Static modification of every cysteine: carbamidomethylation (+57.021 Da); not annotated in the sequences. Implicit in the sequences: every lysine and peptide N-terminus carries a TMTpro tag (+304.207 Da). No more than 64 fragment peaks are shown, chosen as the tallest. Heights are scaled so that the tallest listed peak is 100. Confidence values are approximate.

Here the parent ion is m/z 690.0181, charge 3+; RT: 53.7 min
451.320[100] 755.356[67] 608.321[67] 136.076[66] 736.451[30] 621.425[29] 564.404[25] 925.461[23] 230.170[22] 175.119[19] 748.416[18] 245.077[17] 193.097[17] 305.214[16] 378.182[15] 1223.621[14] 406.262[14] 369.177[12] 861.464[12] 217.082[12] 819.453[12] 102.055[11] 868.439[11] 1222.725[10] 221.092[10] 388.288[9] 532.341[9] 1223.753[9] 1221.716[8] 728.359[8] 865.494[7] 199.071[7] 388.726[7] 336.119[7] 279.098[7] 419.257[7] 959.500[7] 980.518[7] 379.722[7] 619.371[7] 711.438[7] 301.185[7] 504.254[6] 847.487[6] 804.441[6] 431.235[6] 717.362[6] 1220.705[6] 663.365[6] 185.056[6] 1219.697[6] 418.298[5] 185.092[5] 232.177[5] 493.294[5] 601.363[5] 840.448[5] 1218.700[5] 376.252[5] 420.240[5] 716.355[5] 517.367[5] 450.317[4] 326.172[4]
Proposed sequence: TSDM(+15.99)IGYDEN(+0.98)GLK
Est. probability: 99%
Modified residues: oxidation on M4 and deamidation on N10 | Elemental formula: C76[13C]14H144N16[15N]4O32S | Monoisotopic mass: 2067.0327 Da | Share of listed intensity explained: 65% | Cleavages seen: 12 of 12 | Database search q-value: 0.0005 | Residues whose order the peaks leave open: none
Peak identities:
* 451.320 = y1
* 564.404 = y2
* 621.425 = y3
* 736.451 = y4
* 865.494 = y5
* 980.518 = y6
* 406.262 = b1
* 493.294 = b2
* 608.321 = b3
* 755.356 = b4
* 868.439 = b5
* 925.461 = b6
* 847.487 = y5-H2O
* 804.441 = b5-CH4SO
* 861.464 = b6-CH4SO
* 840.448 = a5
* 193.097 = int GY-CO
* 217.082 = int DE-CO
* 221.092 = int GY
* 245.077 = int DE
* 279.098 = int YD
* 336.119 = int GYD
* 102.055 = imm(E)
* 136.076 = imm(Y)
* 305.214 = tag ion

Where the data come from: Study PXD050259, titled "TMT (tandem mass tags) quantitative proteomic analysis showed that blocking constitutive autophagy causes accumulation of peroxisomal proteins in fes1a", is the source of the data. Source species: Arabidopsis thaliana. The proteins underwent trypsin digestion. Data were collected with HCD fragmentation on Q Exactive HF.